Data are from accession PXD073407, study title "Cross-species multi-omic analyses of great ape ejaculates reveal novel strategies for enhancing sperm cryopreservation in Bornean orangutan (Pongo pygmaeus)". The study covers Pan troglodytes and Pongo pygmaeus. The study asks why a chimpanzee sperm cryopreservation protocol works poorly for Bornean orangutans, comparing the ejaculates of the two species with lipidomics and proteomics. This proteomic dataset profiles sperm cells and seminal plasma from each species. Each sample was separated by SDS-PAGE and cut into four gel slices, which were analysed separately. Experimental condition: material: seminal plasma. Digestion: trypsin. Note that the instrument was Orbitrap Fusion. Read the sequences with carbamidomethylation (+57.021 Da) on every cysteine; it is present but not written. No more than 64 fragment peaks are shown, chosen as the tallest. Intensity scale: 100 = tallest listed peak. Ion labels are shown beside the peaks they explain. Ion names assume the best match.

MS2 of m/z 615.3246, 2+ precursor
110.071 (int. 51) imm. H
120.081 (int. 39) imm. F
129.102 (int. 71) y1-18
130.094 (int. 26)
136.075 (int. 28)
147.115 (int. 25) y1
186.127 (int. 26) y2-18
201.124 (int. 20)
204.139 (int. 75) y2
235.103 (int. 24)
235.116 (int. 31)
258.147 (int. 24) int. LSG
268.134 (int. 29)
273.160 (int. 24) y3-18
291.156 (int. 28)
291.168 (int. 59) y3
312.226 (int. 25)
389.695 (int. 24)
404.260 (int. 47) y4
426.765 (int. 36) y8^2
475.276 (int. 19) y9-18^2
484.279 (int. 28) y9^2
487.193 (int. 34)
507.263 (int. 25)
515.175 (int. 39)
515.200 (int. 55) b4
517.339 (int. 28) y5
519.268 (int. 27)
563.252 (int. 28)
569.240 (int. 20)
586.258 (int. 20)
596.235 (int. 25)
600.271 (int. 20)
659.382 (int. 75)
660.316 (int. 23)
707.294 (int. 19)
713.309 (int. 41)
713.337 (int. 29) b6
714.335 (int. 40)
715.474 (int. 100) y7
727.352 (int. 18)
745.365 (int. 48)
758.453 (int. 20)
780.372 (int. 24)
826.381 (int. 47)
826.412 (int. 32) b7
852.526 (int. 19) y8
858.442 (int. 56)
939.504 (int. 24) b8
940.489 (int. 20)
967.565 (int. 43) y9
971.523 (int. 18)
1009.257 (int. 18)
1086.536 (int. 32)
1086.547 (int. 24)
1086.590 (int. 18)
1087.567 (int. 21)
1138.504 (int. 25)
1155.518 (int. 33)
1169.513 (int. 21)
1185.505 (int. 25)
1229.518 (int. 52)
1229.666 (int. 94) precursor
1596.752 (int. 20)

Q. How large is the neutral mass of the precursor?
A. By the relation M = (m/z − 1.00728) × 2, M is 1228.635 Da.

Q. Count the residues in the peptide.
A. 11 amino acid residues.

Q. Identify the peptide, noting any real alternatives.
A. DFDHVVLLSGK (high)

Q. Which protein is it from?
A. ADAM metallopeptidase domain 7 (ADAM7, A0A2I3TRM0, Pan troglodytes), residues 284 to 294; it is shared, with other genes numbering 1.

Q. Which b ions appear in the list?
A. b4, b6, b7 and b8.

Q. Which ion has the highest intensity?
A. You are looking at y7 at m/z 715.474, which corresponds to the last 7 residues (VVLLSGK), charge 1+.

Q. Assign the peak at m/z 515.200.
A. The ion observed at m/z 515.200 is b4. It represents the first 4 residues (DFDH), charge 1+.